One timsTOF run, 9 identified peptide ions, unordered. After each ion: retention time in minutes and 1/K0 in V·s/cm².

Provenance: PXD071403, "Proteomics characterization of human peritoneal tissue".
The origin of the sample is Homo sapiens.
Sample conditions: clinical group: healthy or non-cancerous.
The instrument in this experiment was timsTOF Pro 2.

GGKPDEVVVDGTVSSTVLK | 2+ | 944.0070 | 20.1 min | 1.085
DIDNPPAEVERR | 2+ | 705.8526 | 9.8 min | 0.969
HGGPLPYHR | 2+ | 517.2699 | 6.1 min | 0.827
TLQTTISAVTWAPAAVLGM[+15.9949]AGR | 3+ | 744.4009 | 42.0 min | 1.008
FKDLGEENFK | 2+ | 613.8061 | 14.0 min | 0.909
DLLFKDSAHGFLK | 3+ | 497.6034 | 28.1 min | 0.804
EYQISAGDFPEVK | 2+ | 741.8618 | 26.1 min | 0.994
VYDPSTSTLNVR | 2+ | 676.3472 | 15.8 min | 0.955
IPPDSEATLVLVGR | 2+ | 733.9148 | 28.5 min | 0.978